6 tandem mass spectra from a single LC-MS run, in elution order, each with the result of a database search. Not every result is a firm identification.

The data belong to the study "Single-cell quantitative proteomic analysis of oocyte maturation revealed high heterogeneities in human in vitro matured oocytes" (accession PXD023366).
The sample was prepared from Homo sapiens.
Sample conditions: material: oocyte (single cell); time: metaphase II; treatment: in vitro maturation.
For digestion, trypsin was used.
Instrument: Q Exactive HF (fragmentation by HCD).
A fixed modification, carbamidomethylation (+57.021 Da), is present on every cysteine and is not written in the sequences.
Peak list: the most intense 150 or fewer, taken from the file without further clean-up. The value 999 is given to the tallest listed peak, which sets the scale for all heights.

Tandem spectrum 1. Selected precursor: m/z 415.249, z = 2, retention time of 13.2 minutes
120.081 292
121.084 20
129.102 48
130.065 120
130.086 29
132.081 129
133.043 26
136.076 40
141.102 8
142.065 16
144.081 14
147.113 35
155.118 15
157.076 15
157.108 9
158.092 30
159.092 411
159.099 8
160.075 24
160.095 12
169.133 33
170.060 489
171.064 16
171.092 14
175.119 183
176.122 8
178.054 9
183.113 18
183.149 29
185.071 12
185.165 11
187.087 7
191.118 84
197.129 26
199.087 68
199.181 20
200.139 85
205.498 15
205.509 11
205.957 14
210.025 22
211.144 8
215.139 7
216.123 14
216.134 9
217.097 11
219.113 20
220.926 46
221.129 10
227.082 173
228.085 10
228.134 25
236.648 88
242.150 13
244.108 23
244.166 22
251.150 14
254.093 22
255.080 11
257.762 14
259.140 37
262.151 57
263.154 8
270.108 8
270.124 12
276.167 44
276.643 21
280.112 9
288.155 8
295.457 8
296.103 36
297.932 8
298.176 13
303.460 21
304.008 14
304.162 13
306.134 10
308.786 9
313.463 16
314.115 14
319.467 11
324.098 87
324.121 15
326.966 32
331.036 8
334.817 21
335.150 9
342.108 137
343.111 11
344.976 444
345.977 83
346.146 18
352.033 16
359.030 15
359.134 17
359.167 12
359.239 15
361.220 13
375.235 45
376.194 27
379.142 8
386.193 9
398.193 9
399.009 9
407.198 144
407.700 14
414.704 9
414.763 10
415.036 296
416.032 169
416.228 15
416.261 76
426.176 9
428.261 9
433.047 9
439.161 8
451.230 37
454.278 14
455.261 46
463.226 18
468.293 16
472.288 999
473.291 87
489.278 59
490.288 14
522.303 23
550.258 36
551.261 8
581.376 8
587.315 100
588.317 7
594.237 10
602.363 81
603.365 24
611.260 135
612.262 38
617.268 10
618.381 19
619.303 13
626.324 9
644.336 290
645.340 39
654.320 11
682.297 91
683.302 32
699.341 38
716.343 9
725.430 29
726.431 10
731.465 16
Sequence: NILNSIR (tentative); or QVLQVSR (speculative)
Different peptides fit this precursor.
Observed mass: 828.483 Da
Peak annotations (top candidate): 157.11 y1-H2O, 158.09 y1-NH3, 175.12 y1, 176.12 y1 M+1, 200.14 a2, 228.13 b2, 375.24 y3, 455.26 b4, 489.28 y4, 602.36 y5, 603.37 y5 M+1
Another precursor seems to contribute: WGDPVTR, 2+, precursor 415.71. Ions: 244.11 b2, 276.17 y2, 359.13 b3, 472.29 y4, 587.32 y5, 644.34 y6

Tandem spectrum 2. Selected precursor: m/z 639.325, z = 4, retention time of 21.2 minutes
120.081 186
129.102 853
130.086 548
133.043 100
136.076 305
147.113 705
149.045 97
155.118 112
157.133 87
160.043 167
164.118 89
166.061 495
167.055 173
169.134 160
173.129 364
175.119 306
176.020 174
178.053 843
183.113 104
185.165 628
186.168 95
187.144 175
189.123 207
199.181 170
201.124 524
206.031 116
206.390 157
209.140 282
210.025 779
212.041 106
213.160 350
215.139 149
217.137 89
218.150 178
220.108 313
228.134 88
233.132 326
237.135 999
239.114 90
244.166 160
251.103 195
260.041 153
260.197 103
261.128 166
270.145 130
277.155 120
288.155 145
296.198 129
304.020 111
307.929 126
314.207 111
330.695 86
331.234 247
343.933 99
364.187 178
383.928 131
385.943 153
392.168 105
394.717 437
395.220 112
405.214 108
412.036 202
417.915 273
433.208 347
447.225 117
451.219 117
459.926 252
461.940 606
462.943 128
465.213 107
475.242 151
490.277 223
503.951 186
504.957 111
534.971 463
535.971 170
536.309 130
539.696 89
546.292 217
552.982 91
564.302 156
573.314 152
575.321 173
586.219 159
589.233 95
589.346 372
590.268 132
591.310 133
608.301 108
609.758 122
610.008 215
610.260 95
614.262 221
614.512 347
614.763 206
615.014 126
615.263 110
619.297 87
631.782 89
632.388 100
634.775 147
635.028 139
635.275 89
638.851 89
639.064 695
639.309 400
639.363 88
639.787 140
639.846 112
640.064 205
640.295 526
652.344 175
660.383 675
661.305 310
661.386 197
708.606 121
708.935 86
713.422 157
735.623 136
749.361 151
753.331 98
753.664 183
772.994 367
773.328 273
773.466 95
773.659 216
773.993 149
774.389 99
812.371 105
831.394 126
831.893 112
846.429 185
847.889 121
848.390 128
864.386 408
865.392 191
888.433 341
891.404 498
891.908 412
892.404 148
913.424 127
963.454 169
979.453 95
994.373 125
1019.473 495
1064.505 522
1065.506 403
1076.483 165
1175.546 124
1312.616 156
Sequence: RVYAVAISGSTHHVYTCGSGYIR (good)
Explained intensity: 14%
Observed mass: 2553.271 Da
Peak annotations: 120.08 b2-NH3++, 133.04 imm. C(cam), 136.08 imm. Y, 175.12 y1, 330.70 b6++, 490.28 b4, 589.35 b5, 632.39 a6, 652.34 y6, 660.38 b6, 661.39 b6 M+1, 773.47 b7, 812.37 y7, 847.89 y15++, 848.39 y15++ M+1, 891.40 y16++, 891.91 y16++ M+1, 892.40 y16++ M+2, 913.42 y8, 1076.48 y9, 1175.55 y10, 1312.62 y11
Another precursor seems to contribute: M(ox)IMNLADYHR, 2+, precursor 640.30. Ions: 261.13 b2, 392.17 b3, 475.24 y3, 590.27 y4, 619.30 b5, 661.31 y5, 774.39 y6, 888.43 y7, 1019.47 y8

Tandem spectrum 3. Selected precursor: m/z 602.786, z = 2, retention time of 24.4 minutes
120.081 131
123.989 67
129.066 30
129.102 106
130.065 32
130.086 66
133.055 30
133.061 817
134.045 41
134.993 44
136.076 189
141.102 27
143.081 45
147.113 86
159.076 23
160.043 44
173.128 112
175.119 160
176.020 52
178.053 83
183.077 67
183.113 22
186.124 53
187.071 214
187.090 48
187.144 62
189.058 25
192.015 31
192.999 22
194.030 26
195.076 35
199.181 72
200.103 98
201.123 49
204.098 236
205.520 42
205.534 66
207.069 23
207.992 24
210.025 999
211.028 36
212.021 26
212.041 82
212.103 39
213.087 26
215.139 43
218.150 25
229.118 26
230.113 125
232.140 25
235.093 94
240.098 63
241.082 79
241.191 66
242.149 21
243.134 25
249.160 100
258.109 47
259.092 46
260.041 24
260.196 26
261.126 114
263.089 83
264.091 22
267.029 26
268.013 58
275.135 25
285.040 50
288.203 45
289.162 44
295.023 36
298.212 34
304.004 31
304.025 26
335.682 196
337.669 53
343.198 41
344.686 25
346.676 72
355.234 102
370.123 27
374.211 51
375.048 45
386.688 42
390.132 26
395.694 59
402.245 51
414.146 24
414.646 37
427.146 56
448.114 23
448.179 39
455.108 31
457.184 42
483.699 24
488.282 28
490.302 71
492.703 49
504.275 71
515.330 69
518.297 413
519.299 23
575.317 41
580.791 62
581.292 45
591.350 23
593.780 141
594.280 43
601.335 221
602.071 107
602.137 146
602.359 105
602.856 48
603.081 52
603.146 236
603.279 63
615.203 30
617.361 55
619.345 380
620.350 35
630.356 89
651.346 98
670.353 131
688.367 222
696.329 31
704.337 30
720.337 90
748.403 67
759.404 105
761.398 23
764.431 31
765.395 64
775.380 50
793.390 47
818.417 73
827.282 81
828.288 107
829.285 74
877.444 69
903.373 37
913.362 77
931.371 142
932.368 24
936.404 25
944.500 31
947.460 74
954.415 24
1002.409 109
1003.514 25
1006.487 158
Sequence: QEEGMDLINR (good)
Explained intensity: 10%
Observed mass: 1203.557 Da
Peak annotations: 175.12 y1, 230.11 a2, 240.10 b2-H2O, 241.08 b2-NH3, 258.11 b2, 289.16 y2, 370.12 b3-NH3, 402.25 y3, 427.15 b4-NH3, 515.33 y4, 593.78 p-H2O++, 594.28 p-H2O++ M+1, 630.36 y5, 761.40 y6, 818.42 y7, 947.46 y8

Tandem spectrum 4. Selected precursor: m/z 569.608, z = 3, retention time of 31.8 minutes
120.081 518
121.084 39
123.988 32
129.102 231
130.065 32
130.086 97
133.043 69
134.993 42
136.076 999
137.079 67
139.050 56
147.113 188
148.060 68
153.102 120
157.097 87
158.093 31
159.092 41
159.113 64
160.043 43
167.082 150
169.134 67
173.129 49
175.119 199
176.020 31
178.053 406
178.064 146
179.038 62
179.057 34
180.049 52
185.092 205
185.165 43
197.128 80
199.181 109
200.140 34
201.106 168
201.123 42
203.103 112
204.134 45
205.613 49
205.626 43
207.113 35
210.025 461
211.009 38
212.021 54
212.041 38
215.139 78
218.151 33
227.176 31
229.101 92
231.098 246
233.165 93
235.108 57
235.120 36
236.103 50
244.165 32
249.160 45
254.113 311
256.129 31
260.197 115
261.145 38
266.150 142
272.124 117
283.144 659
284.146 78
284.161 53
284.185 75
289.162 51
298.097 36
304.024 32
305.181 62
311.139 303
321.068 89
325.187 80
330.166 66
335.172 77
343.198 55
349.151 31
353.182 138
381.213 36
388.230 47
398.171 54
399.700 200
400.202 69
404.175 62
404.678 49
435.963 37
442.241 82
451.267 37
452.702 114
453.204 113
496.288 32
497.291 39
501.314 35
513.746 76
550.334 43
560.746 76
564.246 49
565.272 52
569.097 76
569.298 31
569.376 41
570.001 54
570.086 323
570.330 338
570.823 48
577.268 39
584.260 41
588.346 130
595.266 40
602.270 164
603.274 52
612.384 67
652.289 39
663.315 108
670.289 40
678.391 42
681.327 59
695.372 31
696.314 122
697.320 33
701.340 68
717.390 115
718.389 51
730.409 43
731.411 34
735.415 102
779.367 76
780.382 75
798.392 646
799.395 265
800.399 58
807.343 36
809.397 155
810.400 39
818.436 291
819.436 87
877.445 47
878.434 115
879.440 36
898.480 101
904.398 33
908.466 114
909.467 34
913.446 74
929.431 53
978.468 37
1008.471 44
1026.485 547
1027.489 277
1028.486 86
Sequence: YFSPSVPMPVCHTGK (firm)
Explained intensity: 51%
Observed mass: 1705.802 Da
Peak annotations: 120.08 imm. F, 121.08 imm. F M+1, 129.10 y1-H2O, 130.09 y1-NH3, 133.04 imm. C(cam), 136.08 imm. Y, 137.08 imm. Y M+1, 147.11 y1, 157.10 internal-SP-CO, 167.08 internal-SP-H2O, 169.13 internal-VP-CO, 185.09 internal-SP, 197.13 internal-VP, 201.11 internal-PM-CO, 204.13 y2, 207.11 internal-FS-CO, 229.10 internal-PM, 235.11 internal-FS, 254.11 internal-SPS-H2O, 266.15 internal-PSV-H2O, 272.12 internal-SPS, 283.14 a2, 284.15 a2 M+1, 284.16 internal-PSV, 298.10 internal-CH, 305.18 y3, 311.14 b2, 381.21 internal-PSVP, 398.17 b3, 399.70 y7++, 400.20 y7++ M+1, 442.24 y4, 513.75 y9++, 564.25 b5-H2O, 584.26 y5-H2O, 595.27 internal-PVCHT, 602.27 y5, 603.27 y5 M+1, 652.29 internal-PVCHTG, 663.32 b6-H2O, 681.33 b6, 701.34 y6, 780.38 y7-H2O, 798.39 y7, 799.40 y7 M+1, 800.40 y7 M+2, 929.43 y8, 1008.47 y9-H2O, 1026.49 y9, 1027.49 y9 M+1, 1028.49 y9 M+2
Another precursor seems to contribute: CCTESLVNR, 2+, precursor 569.75. Ions: 175.12 y1, 289.16 y2, 321.07 b2, 388.23 y3, 501.31 y4, 588.35 y5, 717.39 y6, 818.44 y7, 978.47 y8

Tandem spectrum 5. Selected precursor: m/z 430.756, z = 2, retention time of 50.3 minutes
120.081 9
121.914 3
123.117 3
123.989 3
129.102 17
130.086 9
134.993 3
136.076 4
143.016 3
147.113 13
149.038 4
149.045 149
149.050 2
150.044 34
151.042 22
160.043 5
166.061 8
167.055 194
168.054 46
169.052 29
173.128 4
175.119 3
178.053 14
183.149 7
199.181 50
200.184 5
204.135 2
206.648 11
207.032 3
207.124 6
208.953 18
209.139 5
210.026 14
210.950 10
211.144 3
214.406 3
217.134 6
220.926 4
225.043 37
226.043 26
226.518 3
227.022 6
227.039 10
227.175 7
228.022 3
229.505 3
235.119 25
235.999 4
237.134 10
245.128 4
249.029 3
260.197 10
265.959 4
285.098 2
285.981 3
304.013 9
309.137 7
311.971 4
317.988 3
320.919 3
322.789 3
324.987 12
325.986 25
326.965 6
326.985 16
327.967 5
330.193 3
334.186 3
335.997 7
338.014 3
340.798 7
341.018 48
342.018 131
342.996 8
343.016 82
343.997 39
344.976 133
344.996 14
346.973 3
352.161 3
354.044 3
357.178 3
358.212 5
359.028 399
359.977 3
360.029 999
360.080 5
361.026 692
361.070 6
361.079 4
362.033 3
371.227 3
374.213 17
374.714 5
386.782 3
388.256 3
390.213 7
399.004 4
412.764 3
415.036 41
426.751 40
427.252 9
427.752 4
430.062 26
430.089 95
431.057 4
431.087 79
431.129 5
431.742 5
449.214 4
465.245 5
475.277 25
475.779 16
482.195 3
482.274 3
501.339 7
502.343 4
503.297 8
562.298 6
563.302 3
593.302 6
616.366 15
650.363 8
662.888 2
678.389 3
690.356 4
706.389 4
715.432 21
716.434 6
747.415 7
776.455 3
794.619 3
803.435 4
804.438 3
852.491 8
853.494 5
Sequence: LPFLWGK (good)
Explained intensity: 3%
Observed mass: 859.497 Da
Peak annotations: 120.08 imm. F, 129.10 y1-H2O, 130.09 y1-NH3, 147.11 y1, 183.15 a2, 204.14 y2, 211.14 b2, 358.21 b3, 374.21 y6++, 374.71 y6++ M+1, 390.21 y3, 503.30 y4, 650.36 y5, 747.42 y6

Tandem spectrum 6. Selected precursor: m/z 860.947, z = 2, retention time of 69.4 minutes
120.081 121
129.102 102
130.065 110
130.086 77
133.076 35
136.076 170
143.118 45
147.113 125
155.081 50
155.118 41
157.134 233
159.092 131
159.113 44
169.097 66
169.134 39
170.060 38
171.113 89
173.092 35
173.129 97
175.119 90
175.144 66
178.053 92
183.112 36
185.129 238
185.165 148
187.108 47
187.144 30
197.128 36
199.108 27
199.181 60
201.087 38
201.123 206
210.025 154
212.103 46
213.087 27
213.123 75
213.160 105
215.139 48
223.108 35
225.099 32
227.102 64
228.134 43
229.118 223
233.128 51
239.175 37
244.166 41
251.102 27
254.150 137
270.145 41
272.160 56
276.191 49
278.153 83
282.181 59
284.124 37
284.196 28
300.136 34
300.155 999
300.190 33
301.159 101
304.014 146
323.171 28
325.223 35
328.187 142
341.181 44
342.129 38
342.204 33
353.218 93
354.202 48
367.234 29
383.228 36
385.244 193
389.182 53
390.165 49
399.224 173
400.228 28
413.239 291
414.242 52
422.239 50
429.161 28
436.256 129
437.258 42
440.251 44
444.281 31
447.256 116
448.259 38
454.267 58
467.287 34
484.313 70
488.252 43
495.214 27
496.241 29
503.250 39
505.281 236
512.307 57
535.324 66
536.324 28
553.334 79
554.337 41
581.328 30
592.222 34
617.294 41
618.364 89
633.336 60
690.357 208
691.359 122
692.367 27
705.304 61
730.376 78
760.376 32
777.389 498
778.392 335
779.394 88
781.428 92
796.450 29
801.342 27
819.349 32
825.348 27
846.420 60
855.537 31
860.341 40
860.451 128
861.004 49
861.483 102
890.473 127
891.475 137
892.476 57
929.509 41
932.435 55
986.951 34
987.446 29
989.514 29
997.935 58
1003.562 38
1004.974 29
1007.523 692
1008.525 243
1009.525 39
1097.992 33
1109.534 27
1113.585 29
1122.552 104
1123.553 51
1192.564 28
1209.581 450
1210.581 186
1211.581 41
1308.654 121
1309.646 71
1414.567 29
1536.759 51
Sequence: ALDLVSDPEYINLMK (firm)
Explained intensity: 44%
Observed mass: 1719.879 Da
Peak annotations: 129.10 y1-H2O, 130.09 y1-NH3, 136.08 imm. Y, 147.11 y1, 157.13 a2, 185.13 b2, 272.16 a3, 278.15 y2, 282.18 internal-LVS-H2O, 300.16 b3, 300.19 internal-LVS, 301.16 b3 M+1, 328.19 internal-DLV, 342.13 internal-DPE, 342.20 internal-LDL, 385.24 a4, 390.17 internal-PEY, 413.24 b4, 414.24 b4 M+1, 429.16 internal-SDPE, 484.31 a5, 488.25 y4-NH3, 503.25 internal-PEYI, 505.28 y4, 512.31 b5, 581.33 b6-H2O, 617.29 internal-PEYIN, 618.36 y5, 730.38 internal-PEYINL, 760.38 y13-NH3++, 781.43 y6, 989.51 y8-H2O, 1007.52 y8, 1008.53 y8 M+1, 1009.53 y8 M+2, 1122.55 y9, 1123.55 y9 M+1, 1192.56 y10-NH3, 1209.58 y10, 1210.58 y10 M+1, 1211.58 y10 M+2, 1308.65 y11, 1536.76 y13